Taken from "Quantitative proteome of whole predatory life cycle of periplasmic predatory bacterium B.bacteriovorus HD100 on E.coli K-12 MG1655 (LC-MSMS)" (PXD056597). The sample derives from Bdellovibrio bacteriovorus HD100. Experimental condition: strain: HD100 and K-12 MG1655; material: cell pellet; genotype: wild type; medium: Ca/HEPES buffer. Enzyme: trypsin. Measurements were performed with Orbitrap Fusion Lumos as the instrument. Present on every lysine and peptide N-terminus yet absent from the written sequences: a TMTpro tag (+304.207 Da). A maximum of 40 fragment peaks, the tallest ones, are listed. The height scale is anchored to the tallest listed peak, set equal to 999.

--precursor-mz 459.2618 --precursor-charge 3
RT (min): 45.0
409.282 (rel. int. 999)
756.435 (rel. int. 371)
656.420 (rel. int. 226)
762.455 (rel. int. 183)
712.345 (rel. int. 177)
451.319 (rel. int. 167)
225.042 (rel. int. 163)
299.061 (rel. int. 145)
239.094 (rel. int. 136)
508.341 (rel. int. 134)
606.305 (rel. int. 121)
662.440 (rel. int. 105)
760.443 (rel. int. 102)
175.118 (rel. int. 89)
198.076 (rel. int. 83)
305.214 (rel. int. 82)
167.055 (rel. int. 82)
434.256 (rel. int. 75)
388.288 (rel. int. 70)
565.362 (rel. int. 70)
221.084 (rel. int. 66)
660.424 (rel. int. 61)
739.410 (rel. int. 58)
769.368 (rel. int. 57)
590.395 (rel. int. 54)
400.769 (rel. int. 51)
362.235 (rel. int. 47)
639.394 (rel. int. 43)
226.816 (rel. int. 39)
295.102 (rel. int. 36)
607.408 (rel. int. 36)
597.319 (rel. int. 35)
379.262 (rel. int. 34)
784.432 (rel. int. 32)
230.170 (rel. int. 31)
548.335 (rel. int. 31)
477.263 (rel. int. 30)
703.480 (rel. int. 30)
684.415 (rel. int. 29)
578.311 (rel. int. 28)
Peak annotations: 305.214 = whole tag; 362.235 = b1; 451.319 = y1; 477.263 = b2; 508.341 = y2; 578.311 = a3; 606.305 = b3; 607.408 = y3; 769.368 = b4
Peptide: GDEYVGK
Probability correct: 0.99
PTMs: only the fixed ones
Precursor error: -0.3 ppm
Bonds covered: 6 of 6
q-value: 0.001
Protein: Bdellovibrio beta-sandwich domain-containing protein (Bd1046, Q6MP22)
Protein's organism: Bdellovibrio bacteriovorus
Neutral mass: 1374.764 Da
Residues the ladder does not order: none